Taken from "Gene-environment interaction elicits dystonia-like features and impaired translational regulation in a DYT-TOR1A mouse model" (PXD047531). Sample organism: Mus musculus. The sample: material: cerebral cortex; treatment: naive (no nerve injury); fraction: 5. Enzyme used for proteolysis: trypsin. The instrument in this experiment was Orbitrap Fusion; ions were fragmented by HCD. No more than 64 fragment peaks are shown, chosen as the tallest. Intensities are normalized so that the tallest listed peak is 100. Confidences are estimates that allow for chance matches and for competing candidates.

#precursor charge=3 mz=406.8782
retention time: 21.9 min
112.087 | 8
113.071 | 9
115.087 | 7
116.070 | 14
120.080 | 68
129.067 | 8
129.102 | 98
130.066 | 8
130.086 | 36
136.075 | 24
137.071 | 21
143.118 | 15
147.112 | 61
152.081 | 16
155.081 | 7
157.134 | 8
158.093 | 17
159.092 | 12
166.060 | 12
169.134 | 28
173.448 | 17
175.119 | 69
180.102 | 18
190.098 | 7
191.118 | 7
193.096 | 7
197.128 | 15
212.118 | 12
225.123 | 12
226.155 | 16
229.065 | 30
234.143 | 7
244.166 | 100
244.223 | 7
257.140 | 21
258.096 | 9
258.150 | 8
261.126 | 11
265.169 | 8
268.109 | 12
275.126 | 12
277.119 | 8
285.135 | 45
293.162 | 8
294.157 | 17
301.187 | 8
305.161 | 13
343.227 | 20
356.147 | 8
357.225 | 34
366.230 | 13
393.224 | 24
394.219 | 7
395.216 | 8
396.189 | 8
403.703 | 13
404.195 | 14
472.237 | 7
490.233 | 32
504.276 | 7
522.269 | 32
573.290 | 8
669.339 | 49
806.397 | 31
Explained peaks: y(1) at 175.119 | y(3) at 393.224 | y(4) at 522.269 | y(5) at 669.339 | y(6) at 806.397 | y(6) 2+ at 403.703 | y(7) 2+ at 472.237 | y(1)-NH3 at 158.093 | y(2)-NH3 at 305.161 | b(3)-H2O at 395.216 | imm(R-NH3) at 112.087 | imm(F) at 120.080
Sequences that fit:
1. KFHHFEAFR, 0.99
Chemical formula: C59H79N17O12 | Monoisotopic mass: 1217.6094 Da | Mass error: +2.8 ppm | Cleavages seen: 6 of 8 | Protein: Clavesin-2 (Clvs2, Q8BG92) | Species: Mus musculus | Neutral mass: 1217.613 Da